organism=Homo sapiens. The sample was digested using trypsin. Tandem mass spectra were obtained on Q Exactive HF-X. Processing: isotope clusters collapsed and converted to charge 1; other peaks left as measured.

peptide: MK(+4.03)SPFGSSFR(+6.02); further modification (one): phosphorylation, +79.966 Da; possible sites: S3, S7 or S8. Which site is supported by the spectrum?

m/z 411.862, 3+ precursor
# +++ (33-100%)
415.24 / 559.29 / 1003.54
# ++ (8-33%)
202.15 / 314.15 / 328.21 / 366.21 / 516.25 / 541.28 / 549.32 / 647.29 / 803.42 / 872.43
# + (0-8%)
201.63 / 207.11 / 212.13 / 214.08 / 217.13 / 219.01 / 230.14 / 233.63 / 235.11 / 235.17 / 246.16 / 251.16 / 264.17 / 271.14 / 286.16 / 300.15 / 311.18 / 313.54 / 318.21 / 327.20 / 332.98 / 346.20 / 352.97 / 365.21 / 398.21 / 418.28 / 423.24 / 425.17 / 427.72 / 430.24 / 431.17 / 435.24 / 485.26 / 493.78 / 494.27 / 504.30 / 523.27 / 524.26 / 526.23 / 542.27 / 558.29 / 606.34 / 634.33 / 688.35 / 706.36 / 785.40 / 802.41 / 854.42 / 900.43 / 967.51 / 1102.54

Result: site S3, MK(+4.03)S(+79.97)PFGSSFR(+6.02). S3, not S7, is consistent with y5 at 559.29, y6 at 706.36 and y7 at 803.42. Supporting ion data: y3 at 415.24, y5 at 559.29 and y7 at 803.42. Fit: S3, not S8.

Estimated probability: 0.99
Fragment matches: y5 (559.29); y3 (415.24); y7 (803.42); y8-H3PO4 (872.43); y2 (328.21); y5-H2O (541.28); y6 (706.36); b2 (264.17); y2-NH3 (311.18); y9 (1102.54); y7-H2O (785.40); internal SF-CO (207.11); y3-NH3 (398.21); b4-H3PO4 (430.24); y5-H2O++ (271.14); b6-H3PO4 (634.33); internal SF (235.11); b2-H2O (246.16); b3 (431.17); y6-H2O (688.35)